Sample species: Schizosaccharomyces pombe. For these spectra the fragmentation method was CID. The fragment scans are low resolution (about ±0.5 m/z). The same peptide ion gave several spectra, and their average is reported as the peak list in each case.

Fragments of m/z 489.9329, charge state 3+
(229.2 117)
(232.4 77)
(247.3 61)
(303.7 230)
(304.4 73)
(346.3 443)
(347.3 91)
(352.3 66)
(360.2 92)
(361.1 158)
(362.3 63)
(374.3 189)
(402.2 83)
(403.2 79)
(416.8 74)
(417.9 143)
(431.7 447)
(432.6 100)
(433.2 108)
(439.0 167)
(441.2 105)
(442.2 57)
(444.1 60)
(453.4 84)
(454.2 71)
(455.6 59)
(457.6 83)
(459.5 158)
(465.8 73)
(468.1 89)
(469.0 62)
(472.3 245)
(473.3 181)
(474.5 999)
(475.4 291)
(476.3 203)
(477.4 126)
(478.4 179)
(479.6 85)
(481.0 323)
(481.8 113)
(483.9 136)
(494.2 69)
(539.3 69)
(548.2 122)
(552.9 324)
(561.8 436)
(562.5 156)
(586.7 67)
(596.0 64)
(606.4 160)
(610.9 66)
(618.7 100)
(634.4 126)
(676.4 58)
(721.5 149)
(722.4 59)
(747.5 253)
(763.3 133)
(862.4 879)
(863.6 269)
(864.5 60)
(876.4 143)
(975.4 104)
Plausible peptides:
1. TFDLEDRALLFK: 95%
Explained intensity: 43%
Bond coverage: 4 of 11
Stretches of unproven order: T1-D3, L4-E5, R7-A8, L9-K12
Assigned peaks: 747.5 (y6), 374.3 (y6^2+), 862.4 (y7), 431.7 (y7^2+), 552.9 (y9^2+), 606.4 (b5), 721.5 (b6), 361.1 (b6^2+), 474.5 (b8^2+), 346.3 (b3-H2O), 352.3 (b6-H2O^2+), 465.8 (b8-H2O^2+), 722.4 (b6 isotope), 863.6 (y7 isotope)